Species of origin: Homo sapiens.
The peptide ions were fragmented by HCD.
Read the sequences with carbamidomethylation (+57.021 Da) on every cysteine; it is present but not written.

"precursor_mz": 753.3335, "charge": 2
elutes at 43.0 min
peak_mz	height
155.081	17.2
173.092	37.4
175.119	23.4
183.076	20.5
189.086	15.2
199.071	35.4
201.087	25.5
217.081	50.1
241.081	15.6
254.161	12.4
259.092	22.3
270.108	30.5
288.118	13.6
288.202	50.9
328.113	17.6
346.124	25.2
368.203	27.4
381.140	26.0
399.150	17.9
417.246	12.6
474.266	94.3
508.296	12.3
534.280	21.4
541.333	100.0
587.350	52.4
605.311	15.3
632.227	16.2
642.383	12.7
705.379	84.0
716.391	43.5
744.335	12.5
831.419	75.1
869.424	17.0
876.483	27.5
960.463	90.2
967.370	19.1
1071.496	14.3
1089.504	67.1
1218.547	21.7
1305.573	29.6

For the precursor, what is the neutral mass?
From (m/z − 1.00728) × 2 we get 1504.652 Da.

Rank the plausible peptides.
Q[Deamidated]ASEEEDELGELR
Probability correct: 99%

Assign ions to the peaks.
173.092 a2, 175.119 y1, 183.076 b2-H2O, 189.086 int(SE-CO), 199.071 int(SE-H2O), 201.087 b2, 217.081 int(SE), 241.081 int(EE-H2O), 259.092 int(EE), 270.108 b3-H2O, 288.118 b3, 288.202 y2, 328.113 int(SEE-H2O), 346.124 int(SEE), 399.150 b4-H2O, 417.246 y3, 474.266 y4, 587.350 y5, 716.391 y6, 831.419 y7, 960.463 y8, 1071.496 y9-H2O, 1089.504 y9, 1218.547 y10, 1305.573 y11

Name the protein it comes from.
Protein phosphatase 1 regulatory subunit 1B (PPP1R1B, Q9UD71), residues 100 to 112.

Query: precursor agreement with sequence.
By calculation the m/z is 753.3337, which means an error of -0.3 ppm.

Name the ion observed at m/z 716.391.
m/z 716.391 is y6: the last 6 residues (ELGELR), charge 1+.

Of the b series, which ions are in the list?
b2 and b3.